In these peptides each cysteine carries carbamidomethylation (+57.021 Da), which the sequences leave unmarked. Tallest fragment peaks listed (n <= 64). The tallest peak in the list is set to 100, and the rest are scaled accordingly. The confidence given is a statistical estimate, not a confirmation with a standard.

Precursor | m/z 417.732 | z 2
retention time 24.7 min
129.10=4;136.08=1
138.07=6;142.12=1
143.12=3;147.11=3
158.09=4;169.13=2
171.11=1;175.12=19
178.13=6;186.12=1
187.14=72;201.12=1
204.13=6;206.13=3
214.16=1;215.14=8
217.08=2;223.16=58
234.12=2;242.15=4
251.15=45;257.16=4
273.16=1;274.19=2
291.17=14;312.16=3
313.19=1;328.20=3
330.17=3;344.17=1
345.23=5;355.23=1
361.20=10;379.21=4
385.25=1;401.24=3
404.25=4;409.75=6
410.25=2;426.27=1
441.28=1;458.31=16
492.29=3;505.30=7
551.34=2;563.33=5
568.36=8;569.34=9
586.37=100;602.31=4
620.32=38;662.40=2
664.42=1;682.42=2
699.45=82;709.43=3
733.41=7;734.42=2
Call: TLDTLSGK, 0.99
Modified residues: none | Chemical formula: C35H63N9O14 | Calculated monoisotopic mass: 833.4494 Da | Intensity explained: 29% | Cleavages seen: 7 of 7 | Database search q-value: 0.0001 | Neutral mass: 833.449 Da | Residues whose order the peaks leave open: none
Peak annotations:
m/z 129.10: y1-H2O
m/z 147.11: y1
m/z 186.12: y2-H2O
m/z 187.14: a2
m/z 204.13: y2
m/z 215.14: b2
m/z 273.16: y3-H2O
m/z 291.17: y3
m/z 312.16: b3-H2O
m/z 330.17: b3
m/z 404.25: y4
m/z 505.30: y5
m/z 602.31: y6-H2O
m/z 620.32: y6
m/z 733.41: y7

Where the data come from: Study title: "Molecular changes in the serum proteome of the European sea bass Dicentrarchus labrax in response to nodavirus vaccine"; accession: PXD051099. Material from Dicentrarchus labrax was analysed. Sample details: material: blood serum. The enzyme used for digestion was trypsin. Source instrument: Orbitrap Exploris 480.